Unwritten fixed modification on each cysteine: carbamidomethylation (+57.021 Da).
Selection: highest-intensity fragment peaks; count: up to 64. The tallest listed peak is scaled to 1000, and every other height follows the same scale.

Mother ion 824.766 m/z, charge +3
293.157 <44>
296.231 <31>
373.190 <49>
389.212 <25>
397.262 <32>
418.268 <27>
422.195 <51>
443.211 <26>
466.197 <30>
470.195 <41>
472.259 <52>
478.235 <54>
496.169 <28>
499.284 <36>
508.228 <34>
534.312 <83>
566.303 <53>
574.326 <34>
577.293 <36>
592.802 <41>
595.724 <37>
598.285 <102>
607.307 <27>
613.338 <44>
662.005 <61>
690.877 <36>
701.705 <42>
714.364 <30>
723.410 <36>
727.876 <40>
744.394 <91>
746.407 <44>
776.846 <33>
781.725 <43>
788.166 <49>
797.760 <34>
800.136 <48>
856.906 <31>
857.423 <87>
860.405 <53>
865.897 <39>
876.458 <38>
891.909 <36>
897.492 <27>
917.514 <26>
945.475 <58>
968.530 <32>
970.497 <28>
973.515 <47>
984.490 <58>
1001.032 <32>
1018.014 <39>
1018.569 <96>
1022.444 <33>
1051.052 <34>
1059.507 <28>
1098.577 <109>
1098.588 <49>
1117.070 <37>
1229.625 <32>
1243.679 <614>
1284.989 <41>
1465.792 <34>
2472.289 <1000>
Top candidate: LQMVLHTAGFMPGAEELIHHLK (0.90)
Mods: none; Molecular formula: C112H178N30O29S2; Matched intensity: 52%; Bonds covered: 8 of 21; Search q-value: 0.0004; Observed mass: 2471.276 Da; Residues the ladder does not order: L1-M3, L5-F10, P12-A14, H20-K22
Peak labels:
397.26  y3
534.31  y4
1018.57  y8
1243.68  y11
1001.03  y18 2+
373.19  b3
472.26  b4
1098.58  b10
1229.63  b11
727.88  b14 2+
856.91  b16 2+
613.34  y11-H2O 2+
2472.29  p
443.21  int. AEEL

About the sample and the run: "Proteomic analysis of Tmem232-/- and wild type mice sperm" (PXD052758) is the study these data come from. In terms of species, the sample is from Mus musculus. Recorded for this sample: material: sperm from caudal epididymis; time: 8 weeks old; multiplexed genotypes: Tmem232 knockout and wild type. The peptides come from proteins digested with trypsin. Recorded on timsTOF Pro. The peak lists were processed by MaxQuant, which moves fragments of known charge to their 1+ m/z.